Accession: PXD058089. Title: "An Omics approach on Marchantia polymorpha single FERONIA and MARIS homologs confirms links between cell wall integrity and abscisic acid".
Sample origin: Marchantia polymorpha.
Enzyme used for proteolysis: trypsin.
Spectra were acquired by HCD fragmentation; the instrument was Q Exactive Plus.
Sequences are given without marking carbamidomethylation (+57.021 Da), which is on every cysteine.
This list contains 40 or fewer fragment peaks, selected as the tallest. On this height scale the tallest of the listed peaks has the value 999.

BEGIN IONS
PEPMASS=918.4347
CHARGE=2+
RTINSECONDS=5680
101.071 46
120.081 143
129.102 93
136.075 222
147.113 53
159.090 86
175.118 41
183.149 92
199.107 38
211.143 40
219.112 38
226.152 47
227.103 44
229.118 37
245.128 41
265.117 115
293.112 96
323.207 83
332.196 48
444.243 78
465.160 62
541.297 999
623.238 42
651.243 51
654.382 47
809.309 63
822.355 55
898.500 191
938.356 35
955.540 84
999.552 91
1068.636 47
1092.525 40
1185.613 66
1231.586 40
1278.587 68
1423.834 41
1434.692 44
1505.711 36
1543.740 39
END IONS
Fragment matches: 444.243 (y4); 541.297 (y5); 654.382 (y6); 898.500 (y8); 999.552 (y9); 1185.613 (y10); 1543.740 (y13); 293.112 (b2); 465.160 (b4); 651.243 (b5); 938.356 (b7); 265.117 (a2); 183.149 (internal-LP-CO); 199.107 (internal-TP); 211.143 (internal-LP); 226.152 (internal-PK); 245.128 (internal-PF); 323.207 (internal-PPK); 120.081 (imm F); 136.075 (imm Y); 159.090 (imm W)
Leading candidate: YEGDWWTPFLPPKAE
Assignment confidence: secure
Mods: none
Monoisotopic mass: 1834.8566 Da
Matched intensity: 74%
Bond coverage: 8 of 14
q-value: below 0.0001
Measured neutral mass: 1834.855 Da
Stretches of unproven order: Y1-E2, G3-D4, P8-F9, P12-E15